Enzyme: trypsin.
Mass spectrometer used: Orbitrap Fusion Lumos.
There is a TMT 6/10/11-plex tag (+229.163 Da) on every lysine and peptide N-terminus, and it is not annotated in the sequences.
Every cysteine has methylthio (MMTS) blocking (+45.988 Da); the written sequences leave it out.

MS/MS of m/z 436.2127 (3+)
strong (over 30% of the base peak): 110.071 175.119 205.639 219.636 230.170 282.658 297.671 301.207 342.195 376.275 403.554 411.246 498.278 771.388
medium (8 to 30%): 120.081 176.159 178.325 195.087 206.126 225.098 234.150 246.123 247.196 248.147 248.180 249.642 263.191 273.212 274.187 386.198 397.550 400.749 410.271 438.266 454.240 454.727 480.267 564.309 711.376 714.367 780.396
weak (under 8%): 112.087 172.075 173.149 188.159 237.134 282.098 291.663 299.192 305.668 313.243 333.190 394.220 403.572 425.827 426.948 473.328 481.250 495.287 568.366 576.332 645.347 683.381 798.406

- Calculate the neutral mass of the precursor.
  1305.616 Da. Working: subtract the proton mass 1.00728 from the m/z, then multiply by 3.

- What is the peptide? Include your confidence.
  AHGS(+79.97)FSHVR - 0.99

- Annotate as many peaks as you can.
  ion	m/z
y_1 +R	175.119
y_2 +V	274.187
y_3 +H	411.246
y_3++	206.126
y_4 +S	498.278
y_4++	249.642
y_5 +F	645.347
b_1 +A	301.207
b_2 +H	438.266
b_2++	219.636
b_3 +G	495.287
b_3++	248.147
y_3-NH3	394.220
y_4-H2O	480.267
y_4-NH3	481.250
y_6-H3PO4	714.367
y_7-H3PO4	771.388
y_7-H3PO4++	386.198
y_8-H3PO4++	454.727
b_4-H3PO4	564.309
b_4-H3PO4++	282.658
b_5-H3PO4	711.376
b_6-H3PO4	798.406
a_1	273.212
a_2	410.271
precursor-H3PO4+++	403.554
internal HG	195.087
internal SH	225.098
internal HV	237.134
immonium H	110.071
immonium R-NH3	112.087
immonium F	120.081
tag ion	230.170